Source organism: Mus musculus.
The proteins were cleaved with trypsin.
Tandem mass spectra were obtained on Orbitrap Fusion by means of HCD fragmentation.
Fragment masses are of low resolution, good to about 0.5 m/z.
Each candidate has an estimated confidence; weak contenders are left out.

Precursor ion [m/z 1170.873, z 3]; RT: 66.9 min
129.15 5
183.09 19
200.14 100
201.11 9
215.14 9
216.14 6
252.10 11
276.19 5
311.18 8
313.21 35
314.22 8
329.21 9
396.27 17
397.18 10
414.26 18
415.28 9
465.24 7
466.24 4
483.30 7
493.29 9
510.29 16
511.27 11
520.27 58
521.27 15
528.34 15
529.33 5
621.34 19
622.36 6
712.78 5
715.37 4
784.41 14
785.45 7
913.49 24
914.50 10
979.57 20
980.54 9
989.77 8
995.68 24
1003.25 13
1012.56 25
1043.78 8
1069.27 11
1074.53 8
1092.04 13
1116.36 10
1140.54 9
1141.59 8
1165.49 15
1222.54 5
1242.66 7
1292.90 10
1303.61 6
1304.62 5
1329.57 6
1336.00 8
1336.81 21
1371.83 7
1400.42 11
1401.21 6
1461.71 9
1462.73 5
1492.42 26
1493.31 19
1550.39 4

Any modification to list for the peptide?
Negative.

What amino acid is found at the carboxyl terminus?
K, that is, lysine.

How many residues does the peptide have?
The peptide is 32 residues long.

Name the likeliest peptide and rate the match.
1) AQITNPSGASTECFVKDNADGTYQVEYTPFEK: confident

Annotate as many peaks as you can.
b2: 200.14
y4: 520.27
b3: 313.21
y27^2: 1492.42
y8: 1012.56
y7: 913.49
y5: 621.34
b2-NH3: 183.09
b4: 414.26
b4-H2O: 396.27
b5-H2O: 510.29
b5: 528.34
y4 13C: 521.27
y6: 784.41
y17^2: 1003.25
y25^2: 1400.42
y22^2: 1292.90
y7 13C: 914.50
y9: 1140.54
y12: 1461.71
y9 13C: 1141.59
y5^2: 311.18
y23^2: 1336.00
y6 13C: 785.45
y24^2: 1371.83
y10: 1303.61
y5 13C: 622.36
y1-H2O: 129.15
y12 13C: 1462.73
y10 13C: 1304.62
y2: 276.19
b5 13C: 529.33

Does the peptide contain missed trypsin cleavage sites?
The count is 1, after K16.

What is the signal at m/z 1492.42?
The peak at m/z 1492.42 is assigned to y27^2, which represents the last 27 residues (PSGASTECFVKDNADGTYQVEYTPFEK), charge 2+.

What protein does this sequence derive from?
Filamin-B (Flnb, Q80X90), residues 1268 to 1299.